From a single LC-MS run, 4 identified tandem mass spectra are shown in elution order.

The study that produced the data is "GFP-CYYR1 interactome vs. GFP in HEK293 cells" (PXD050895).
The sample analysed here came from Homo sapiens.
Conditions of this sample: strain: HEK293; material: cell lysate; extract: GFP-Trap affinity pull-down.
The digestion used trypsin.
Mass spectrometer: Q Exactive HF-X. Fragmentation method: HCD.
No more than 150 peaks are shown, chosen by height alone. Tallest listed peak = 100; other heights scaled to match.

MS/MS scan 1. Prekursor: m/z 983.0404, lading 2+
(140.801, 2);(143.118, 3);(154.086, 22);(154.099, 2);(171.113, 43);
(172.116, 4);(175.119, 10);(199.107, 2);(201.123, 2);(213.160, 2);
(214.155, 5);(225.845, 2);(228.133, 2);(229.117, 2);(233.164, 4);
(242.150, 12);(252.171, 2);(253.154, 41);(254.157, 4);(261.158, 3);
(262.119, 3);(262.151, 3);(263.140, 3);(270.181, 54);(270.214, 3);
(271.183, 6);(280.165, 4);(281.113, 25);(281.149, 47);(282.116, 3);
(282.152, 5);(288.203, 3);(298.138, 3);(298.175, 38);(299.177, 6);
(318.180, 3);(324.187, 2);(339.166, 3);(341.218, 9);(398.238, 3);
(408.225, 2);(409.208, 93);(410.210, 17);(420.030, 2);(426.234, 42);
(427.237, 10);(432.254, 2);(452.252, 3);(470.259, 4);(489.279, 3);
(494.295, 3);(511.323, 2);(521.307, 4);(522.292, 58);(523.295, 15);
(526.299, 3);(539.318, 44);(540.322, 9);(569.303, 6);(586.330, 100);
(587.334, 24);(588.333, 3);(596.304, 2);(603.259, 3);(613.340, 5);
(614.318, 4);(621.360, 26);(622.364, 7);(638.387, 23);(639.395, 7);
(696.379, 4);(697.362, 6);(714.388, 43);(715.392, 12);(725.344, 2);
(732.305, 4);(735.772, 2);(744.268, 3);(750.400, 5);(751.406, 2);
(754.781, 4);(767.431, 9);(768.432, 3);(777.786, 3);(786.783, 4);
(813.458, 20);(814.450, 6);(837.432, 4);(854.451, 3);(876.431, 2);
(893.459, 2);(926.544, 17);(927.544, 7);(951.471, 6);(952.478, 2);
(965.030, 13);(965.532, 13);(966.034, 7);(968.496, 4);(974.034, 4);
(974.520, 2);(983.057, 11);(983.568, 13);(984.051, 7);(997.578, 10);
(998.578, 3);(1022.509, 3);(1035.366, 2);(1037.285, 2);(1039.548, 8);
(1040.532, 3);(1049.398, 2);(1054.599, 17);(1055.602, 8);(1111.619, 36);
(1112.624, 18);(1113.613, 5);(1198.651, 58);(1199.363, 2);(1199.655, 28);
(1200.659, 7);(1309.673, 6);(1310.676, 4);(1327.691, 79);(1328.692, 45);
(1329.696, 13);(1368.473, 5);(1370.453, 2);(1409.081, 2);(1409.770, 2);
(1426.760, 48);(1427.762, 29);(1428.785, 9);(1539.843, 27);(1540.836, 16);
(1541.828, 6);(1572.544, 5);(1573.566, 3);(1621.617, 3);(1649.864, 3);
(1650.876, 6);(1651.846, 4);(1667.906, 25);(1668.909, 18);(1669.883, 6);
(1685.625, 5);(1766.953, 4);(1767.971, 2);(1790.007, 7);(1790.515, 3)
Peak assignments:
y1: 175.12
y2: 262.15
y6: 696.38
y9: 1039.55
y12: 1409.77
b7: 813.46
b8: 926.54
b9: 1054.60
y8-H2O: 893.46
y9-NH3: 1022.51
parent-H2O++: 974.03
parent-NH3++: 974.52
b8 13C: 927.54
b9 13C: 1055.60
Sequences that fit: {"SNRVVRTLQNTPSLHSR": "90%"}
PTMs: none | Protein match: Peroxisomal membrane protein PEX16 (PEX16, Q9Y5Y5) | Measured neutral mass: 1964.066 Da

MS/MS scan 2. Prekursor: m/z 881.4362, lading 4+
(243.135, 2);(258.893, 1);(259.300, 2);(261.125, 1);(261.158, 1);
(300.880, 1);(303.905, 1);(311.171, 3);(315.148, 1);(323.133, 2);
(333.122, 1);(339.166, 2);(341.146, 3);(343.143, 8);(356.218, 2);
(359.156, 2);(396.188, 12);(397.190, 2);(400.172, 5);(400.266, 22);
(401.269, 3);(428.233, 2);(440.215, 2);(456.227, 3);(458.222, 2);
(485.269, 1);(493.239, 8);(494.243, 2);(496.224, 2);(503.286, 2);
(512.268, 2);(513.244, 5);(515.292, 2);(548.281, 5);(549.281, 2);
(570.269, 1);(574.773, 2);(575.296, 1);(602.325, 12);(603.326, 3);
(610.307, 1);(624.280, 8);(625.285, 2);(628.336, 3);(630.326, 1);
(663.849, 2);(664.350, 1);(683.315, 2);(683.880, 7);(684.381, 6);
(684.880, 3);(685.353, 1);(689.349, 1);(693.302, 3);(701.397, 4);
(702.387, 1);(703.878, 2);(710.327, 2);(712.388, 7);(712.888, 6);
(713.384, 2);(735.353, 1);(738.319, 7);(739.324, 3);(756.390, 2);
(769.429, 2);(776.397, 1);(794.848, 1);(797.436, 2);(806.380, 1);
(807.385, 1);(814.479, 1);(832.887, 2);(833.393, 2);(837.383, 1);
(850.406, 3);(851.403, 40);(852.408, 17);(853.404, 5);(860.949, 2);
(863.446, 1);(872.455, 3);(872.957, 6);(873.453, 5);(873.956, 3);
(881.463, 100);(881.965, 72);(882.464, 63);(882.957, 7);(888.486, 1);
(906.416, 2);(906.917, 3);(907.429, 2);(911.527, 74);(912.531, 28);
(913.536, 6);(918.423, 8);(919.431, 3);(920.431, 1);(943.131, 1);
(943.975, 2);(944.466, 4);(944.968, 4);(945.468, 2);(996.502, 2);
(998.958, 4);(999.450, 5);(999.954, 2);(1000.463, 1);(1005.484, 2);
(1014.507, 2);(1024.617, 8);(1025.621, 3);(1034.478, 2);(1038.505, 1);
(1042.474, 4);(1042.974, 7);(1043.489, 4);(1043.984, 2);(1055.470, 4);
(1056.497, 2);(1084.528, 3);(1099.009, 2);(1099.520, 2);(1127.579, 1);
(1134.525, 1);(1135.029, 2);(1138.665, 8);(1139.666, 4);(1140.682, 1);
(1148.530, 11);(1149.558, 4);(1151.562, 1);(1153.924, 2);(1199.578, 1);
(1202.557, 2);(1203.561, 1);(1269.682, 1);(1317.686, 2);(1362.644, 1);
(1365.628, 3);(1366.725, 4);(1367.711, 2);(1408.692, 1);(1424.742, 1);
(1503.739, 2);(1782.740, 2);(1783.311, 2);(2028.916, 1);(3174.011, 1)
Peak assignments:
y8: 918.42
y9: 1055.47
y10: 1202.56
y11: 1365.63
y11++: 683.32
y14++: 832.89
y15++: 906.42
y17++: 998.96
y18++: 1042.47
y19++: 1099.01
y20++: 1134.53
b3: 359.16
b4: 458.22
b6: 628.34
b9: 1014.51
b10: 1127.58
b12++: 663.85
b3-H2O: 341.15
b4-H2O: 440.22
b6-H2O: 610.31
b9-H2O: 996.50
b12++ 13C: 664.35
y14++ 13C: 833.39
y15++ 13C: 906.92
y8 13C: 919.43
y8 13C2: 920.43
y18++ 13C: 1042.97
y19++ 13C: 1099.52
y20++ 13C: 1135.03
y10 13C: 1203.56
Sequences that fit: {"ETQVLGKEELQALSGQFDAIYFHPSTFHCAR": "90%"}
PTMs: none | Protein match: Polyamine deacetylase HDAC10 (HDAC10, Q969S8) | Measured neutral mass: 3521.716 Da

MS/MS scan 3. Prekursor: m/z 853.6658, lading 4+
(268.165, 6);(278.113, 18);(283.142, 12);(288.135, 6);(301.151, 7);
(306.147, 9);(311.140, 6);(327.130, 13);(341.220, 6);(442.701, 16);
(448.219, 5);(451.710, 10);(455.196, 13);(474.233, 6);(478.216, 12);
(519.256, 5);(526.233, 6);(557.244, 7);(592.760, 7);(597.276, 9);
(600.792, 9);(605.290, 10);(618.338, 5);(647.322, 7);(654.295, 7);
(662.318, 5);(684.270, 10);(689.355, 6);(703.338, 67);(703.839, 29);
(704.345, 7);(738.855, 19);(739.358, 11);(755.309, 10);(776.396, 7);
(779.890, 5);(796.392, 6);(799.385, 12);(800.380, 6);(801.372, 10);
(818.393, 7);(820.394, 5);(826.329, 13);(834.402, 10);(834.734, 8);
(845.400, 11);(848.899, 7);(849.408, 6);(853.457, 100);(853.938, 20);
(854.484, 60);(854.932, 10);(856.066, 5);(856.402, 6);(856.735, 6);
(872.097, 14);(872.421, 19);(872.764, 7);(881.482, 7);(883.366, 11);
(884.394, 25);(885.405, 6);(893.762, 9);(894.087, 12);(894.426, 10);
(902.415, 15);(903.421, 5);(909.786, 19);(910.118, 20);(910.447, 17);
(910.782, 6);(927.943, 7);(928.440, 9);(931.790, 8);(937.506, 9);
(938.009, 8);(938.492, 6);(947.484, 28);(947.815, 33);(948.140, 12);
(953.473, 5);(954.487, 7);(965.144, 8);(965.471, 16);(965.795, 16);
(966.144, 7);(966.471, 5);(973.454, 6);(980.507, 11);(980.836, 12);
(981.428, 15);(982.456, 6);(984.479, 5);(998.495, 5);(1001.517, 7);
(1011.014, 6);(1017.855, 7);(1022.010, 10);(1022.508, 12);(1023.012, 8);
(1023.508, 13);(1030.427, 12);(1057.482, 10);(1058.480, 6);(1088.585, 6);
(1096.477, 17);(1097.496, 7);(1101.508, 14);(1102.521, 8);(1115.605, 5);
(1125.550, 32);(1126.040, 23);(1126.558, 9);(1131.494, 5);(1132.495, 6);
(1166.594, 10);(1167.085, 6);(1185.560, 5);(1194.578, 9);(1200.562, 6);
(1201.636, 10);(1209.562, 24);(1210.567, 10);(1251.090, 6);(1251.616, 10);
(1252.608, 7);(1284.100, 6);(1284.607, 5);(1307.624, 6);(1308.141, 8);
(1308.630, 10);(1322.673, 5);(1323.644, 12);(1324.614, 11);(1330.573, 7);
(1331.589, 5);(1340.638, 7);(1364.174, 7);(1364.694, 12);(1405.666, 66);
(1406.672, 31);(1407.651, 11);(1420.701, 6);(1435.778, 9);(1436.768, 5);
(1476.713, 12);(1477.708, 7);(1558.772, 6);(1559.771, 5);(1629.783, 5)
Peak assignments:
y7: 799.39
y8: 928.44
y9: 1057.48
y10: 1185.56
y13: 1558.77
y13++: 779.89
y14++: 845.40
y17++: 1022.01
y21+++: 856.07
y22+++: 893.76
y24+++: 965.14
b3: 306.15
b5: 519.26
b3-H2O: 288.14
y21+++ 13C: 856.40
y21+++ 13C2: 856.74
y24+++ 13C: 965.47
y17++ 13C: 1022.51
y17++ 13C2: 1023.01
y17++ 13C3: 1023.51
y9 13C: 1058.48
y13 13C: 1559.77
Sequences that fit: {"AAYNVTLLNFM(+15.99)DPQKMPYLKEEPYFGMGK": "90%"}
PTMs: oxidation on M11 | Protein match: Alpha-ketoglutarate-dependent dioxygenase FTO (FTO, Q9C0B1) | Measured neutral mass: 3410.634 Da

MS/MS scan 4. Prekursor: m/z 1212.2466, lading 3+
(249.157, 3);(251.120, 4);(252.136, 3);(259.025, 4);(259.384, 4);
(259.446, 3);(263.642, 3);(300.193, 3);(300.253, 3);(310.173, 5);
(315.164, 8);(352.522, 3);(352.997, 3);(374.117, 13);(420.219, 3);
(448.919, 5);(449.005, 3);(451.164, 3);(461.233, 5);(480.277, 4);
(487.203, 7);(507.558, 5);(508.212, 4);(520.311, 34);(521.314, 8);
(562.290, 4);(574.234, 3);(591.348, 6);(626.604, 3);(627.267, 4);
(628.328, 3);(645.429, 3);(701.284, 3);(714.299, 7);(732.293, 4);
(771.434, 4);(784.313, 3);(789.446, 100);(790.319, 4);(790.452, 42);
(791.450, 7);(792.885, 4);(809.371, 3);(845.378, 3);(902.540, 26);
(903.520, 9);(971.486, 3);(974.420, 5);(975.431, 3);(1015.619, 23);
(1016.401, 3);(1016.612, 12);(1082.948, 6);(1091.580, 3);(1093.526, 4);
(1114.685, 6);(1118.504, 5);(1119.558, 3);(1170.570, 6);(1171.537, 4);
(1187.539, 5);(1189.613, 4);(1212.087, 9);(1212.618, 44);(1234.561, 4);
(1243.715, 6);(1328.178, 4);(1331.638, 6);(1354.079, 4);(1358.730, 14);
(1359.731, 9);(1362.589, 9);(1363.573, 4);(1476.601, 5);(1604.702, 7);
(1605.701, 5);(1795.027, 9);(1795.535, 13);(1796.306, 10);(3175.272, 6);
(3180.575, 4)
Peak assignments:
y2: 310.17
y4: 520.31
y5: 591.35
y7: 789.45
y8: 902.54
y9: 1015.62
y10: 1114.69
y11: 1243.72
y12: 1358.73
b3: 374.12
b4: 487.20
b5: 574.23
b7: 732.29
b8: 845.38
b9: 974.42
b12: 1362.59
b14: 1604.70
y7-H2O: 771.43
b7-H2O: 714.30
b18-NH3++: 1016.40
int(PTAPL): 480.28
y4 13C: 521.31
y7 13C: 790.45
y7 13C2: 791.45
b9 13C: 975.43
y12 13C: 1359.73
b14 13C: 1605.70
Sequences that fit: {"DEELSSALEKMENQSENNDIDEVIIPTAPLYK": "99%"}
PTMs: none | Protein match: Tumor susceptibility gene 101 protein (TSG101, Q99816) | Measured neutral mass: 3633.718 Da